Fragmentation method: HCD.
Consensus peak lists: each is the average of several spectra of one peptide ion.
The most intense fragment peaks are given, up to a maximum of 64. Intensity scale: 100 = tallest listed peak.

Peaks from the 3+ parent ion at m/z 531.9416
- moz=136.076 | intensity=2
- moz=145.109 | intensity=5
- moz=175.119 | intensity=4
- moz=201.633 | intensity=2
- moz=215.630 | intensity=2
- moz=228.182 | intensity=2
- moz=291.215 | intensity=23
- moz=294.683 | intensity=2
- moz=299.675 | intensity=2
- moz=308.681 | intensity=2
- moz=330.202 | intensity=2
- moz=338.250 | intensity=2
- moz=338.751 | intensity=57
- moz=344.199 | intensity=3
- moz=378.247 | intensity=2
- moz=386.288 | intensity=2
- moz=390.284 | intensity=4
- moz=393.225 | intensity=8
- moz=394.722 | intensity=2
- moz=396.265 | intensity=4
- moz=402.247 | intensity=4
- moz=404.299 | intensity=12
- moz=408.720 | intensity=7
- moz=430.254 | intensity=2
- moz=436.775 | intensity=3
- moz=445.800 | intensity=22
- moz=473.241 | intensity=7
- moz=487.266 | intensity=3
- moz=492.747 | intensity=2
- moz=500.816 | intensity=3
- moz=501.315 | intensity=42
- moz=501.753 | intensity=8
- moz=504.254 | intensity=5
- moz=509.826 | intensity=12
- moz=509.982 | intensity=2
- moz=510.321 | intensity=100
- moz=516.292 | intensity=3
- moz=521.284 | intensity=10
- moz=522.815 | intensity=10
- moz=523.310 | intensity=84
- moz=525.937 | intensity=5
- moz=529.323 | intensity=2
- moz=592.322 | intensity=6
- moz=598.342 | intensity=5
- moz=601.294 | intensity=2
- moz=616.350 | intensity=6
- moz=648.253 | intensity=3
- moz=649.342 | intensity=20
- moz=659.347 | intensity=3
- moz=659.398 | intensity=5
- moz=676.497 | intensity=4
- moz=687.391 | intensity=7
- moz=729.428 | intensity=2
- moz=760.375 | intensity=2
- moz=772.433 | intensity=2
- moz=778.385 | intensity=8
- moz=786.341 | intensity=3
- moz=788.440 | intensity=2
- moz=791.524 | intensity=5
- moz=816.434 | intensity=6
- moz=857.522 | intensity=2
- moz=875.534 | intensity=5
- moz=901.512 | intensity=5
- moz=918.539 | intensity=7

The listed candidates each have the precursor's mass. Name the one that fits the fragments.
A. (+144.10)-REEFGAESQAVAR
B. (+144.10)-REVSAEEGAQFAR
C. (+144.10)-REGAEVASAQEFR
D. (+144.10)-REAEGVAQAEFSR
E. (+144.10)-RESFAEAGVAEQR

B, sequence (+144.10)-REVSAEEGAQFAR.

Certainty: 0.99
Labelled peaks:
145.11  intact tag
175.12  y1
215.63  b2++
299.68  b4-H2O++
308.68  b4++
344.20  b5++
393.23  y3
408.72  b6++
430.25  b2
473.24  b7++
492.75  b8-H2O++
501.75  b8++
504.25  y4-NH3
521.28  y4
525.94  precursor-H2O+++
529.32  b3
592.32  y5
598.34  b4-H2O
616.35  b4
649.34  y6
659.40  a5
687.39  b5
760.38  y7-H2O
778.39  y7
788.44  a6
816.43  b6